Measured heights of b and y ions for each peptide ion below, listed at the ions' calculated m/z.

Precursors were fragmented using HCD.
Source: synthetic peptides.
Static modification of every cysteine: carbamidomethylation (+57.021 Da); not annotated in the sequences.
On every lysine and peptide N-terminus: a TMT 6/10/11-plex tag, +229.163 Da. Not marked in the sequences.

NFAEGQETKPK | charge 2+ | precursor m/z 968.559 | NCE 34
1463.789 (2800) <b9>
1445.836 (1500) <y9>
1374.799 (1300) <y8>
1245.757 (2800) <y7>
1188.735 (600) <y6>
1106.532 (900) <b8>
1060.677 (1100) <y5>
1005.484 (2200) <b7>
931.634 (2200) <y4>
876.441 (1200) <b6>
830.586 (1400) <y3>
796.956 (1000) <y10(2+)>
748.383 (800) <b5>
732.398 (3101) <b9(2+)>
723.422 (800) <y9(2+)>
691.361 (3799) <b4>
687.903 (600) <y8(2+)>
623.382 (2000) <y7(2+)>
562.319 (2700) <b3>
530.842 (300) <y5(2+)>
491.282 (2700) <b2>
473.328 (10000) <y2>
376.276 (500) <y1>
344.213 (2700) <b1>

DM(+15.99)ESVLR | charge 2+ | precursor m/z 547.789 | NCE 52
708.307 (200) <b4>
621.275 (200) <b3>
603.346 (600) <y5>
492.233 (300) <b2>
474.303 (1500) <y4>
387.271 (1000) <y3>
345.197 (3401) <b1>
288.203 (800) <y2>
175.119 (10000) <y1>

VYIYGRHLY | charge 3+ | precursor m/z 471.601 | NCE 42
1084.557 (200) <y8>
981.572 (300) <b6>
921.494 (200) <y7>
825.471 (800) <b5>
808.410 (2400) <y6>
768.449 (900) <b4>
645.347 (2900) <y5>
605.386 (2800) <b3>
588.325 (200) <y4>
559.819 (300) <b7(2+)>
492.302 (10000) <b2>
491.290 (3000) <b6(2+)>
432.224 (500) <y3>
329.239 (9800) <b1>
295.165 (300) <y2>
182.081 (900) <y1>

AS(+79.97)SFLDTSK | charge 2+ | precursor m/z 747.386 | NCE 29
1193.565 (300) <y8>
1031.465 (100) <b7>
1026.567 (3501) <y7>
939.535 (1300) <y6>
930.417 (2500) <b6>
815.390 (1200) <b5>
792.466 (2200) <y5>
702.306 (1000) <b4>
679.382 (3301) <y4>
564.355 (10000) <y3>
555.238 (600) <b3>
468.206 (2200) <b2>
463.308 (1700) <y2>
376.276 (2600) <y1>
301.207 (3701) <b1>

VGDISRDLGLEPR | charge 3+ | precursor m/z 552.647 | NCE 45
1142.637 (100) <b9>
857.504 (400) <b6>
799.431 (700) <y7>
701.403 (500) <b5>
692.885 (200) <b11(2+)>
684.404 (1500) <y6>
664.352 (100) <y12(2+)>
628.364 (400) <b10(2+)>
614.371 (2500) <b4>
578.328 (500) <y10(2+)>
571.822 (1300) <b9(2+)>
571.320 (1500) <y5>
543.311 (200) <b8(2+)>
514.298 (200) <y4>
501.287 (5898) <b3>
486.769 (1100) <b7(2+)>
478.270 (200) <y8(2+)>
429.256 (200) <b6(2+)>
401.214 (200) <y3>
386.260 (600) <b2>
329.239 (700) <b1>
272.172 (10000) <y2>
175.119 (4900) <y1>

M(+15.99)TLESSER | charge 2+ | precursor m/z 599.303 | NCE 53
821.400 (800) <y7>
720.352 (4199) <y6>
607.268 (500) <y5>
478.226 (3401) <y4>
391.194 (1200) <y3>
377.206 (500) <b1>
304.162 (1100) <y2>
175.119 (10000) <y1>

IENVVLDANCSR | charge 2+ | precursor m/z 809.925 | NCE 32
1444.730 (600) <b11>
1357.698 (100) <b10>
1276.595 (3000) <y11>
1197.668 (600) <b9>
1147.552 (2000) <y10>
1083.625 (800) <b8>
1033.510 (800) <y9>
1012.588 (5601) <b7>
934.441 (2100) <y8>
897.561 (1500) <b6>
835.373 (1400) <y7>
784.477 (3101) <b5>
722.289 (1000) <y6>
685.408 (3201) <b4>
607.262 (10000) <y5>
586.340 (2200) <b3>
536.225 (300) <y4>
472.297 (2400) <b2>
422.182 (300) <y3>
343.254 (2600) <b1>
262.151 (400) <y2>
175.119 (1100) <y1>

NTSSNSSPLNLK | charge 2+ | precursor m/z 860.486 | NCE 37
1376.758 (800) <y11>
1344.696 (900) <b11>
1275.711 (900) <y10>
1231.612 (2100) <b10>
1188.679 (900) <y9>
1117.569 (1400) <b9>
1101.646 (800) <y8>
1004.485 (300) <b8>
987.604 (1400) <y7>
907.432 (6001) <b7>
900.572 (2100) <y6>
820.400 (3899) <b6>
813.540 (8999) <y5>
733.368 (3999) <b5>
716.487 (800) <y4>
619.325 (2300) <b4>
603.403 (5298) <y3>
532.293 (2900) <b3>
489.360 (4900) <y2>
445.261 (3501) <b2>
376.276 (10000) <y1>
344.213 (6299) <b1>

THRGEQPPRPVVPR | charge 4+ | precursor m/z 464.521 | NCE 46
810.442 (700) <b5>
644.857 (800) <b9(2+)>
616.349 (1500) <y11(2+)>
567.361 (7900) <y5>
518.280 (900) <b7(2+)>
470.309 (1500) <y4>
469.754 (6299) <b6(2+)>
468.277 (1600) <b2>
459.288 (1700) <y8(2+)>
430.241 (800) <b9(3+)>
410.761 (800) <y7(2+)>
405.725 (5498) <b5(2+)>
392.228 (900) <y10(3+)>
371.240 (1700) <y3>
331.218 (2600) <b1>
312.693 (1100) <b3(2+)>
284.184 (500) <y5(2+)>
272.172 (4600) <y2>
175.119 (10000) <y1>